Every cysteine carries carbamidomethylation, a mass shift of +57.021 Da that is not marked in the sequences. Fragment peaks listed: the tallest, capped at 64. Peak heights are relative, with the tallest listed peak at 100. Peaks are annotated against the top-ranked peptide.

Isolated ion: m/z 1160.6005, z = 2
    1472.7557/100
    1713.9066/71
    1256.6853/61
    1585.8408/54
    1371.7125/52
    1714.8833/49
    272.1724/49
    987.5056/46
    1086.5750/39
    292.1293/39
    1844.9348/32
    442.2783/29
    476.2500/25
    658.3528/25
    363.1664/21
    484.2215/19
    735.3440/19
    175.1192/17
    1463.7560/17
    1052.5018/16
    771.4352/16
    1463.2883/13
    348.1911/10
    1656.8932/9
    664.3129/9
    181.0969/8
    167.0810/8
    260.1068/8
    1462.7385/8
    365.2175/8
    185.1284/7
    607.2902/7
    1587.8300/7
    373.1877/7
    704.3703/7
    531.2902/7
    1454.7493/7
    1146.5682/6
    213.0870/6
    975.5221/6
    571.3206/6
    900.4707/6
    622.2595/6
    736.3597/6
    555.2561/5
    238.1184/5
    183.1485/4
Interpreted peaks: [(175.1192, "y1 +R"), (272.1724, "y2 +P"), (442.2783, "y4 +GL"), (571.3206, "y5 +E"), (658.3528, "y6 +S"), (771.4352, "y7 +L"), (900.4707, "y8 +E"), (987.5056, "y9 +S"), (1086.5750, "y10 +V"), (1256.6853, "y12 +GI"), (1371.7125, "y13 +D"), (1472.7557, "y14 +T"), (1585.8408, "y15 +L"), (1656.8932, "y16 +A"), (1713.9066, "y17 +G"), (1844.9348, "y18 +M"), (185.1284, "b2 +LA"), (348.1911, "b3 +Y"), (476.2500, "b4 +Q"), (607.2902, "b5 +M"), (664.3129, "b6 +G"), (735.3440, "b7 +A"), (1454.7493, "y14-18"), (260.1068, "int(QM)"), (292.1293, "int(YQ)"), (363.1664, "int(AYQ)"), (373.1877, "int(MGAL)")]
Suggested sequence: LAYQMGALTDGIVSELSEGLPR [firm]
Modifications: none
Elemental formula: C101H166N26O34S
Calculated monoisotopic mass: 2319.1780 Da
Precursor mass error: +3.6 ppm
Bonds covered: 18 of 21
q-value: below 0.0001
Protein match: Kynurenine 3-monooxygenase (kmo, Q1DDU6)
Location: 411-432
Precursor neutral mass: 2319.186 Da
Order not shown by the fragments: L1-A2, G11-I12, G19-L20

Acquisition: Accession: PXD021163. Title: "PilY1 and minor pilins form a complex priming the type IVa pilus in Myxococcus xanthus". The sample analysed here came from Myxococcus xanthus DK 1622. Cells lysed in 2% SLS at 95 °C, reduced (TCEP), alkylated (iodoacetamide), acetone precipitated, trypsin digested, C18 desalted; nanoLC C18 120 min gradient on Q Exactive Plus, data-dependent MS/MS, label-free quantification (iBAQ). Experimental condition: strain: DK1622 derivative. Peptides were produced with trypsin as the protease.